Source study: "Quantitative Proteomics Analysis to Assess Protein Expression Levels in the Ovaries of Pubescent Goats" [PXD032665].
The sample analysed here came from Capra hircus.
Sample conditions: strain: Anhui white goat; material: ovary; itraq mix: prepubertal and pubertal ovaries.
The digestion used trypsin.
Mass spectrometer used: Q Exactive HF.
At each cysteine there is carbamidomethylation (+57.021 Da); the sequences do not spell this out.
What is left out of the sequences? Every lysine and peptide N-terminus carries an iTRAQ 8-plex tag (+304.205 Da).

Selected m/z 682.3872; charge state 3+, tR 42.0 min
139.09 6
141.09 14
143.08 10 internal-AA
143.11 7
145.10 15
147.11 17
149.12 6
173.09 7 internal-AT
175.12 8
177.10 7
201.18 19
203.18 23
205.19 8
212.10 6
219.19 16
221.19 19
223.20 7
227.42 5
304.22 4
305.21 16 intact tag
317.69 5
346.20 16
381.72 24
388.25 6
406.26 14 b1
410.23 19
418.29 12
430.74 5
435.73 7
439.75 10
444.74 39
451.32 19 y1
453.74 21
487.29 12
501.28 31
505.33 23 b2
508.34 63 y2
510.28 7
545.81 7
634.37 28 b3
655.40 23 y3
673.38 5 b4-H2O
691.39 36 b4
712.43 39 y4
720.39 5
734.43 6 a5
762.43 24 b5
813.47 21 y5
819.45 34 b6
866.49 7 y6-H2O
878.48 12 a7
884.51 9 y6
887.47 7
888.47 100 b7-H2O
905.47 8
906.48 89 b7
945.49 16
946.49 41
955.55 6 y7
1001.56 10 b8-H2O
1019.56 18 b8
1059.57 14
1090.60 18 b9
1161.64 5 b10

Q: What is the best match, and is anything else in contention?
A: TVEGAGSIAAATGFGK
Match confidence: secure

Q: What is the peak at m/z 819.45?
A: m/z 819.45 is due to b6, that is, the first 6 residues (TVEGAG), charge 1+.

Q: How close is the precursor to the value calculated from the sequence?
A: The expected m/z is 682.3878, making the error -0.8 ppm.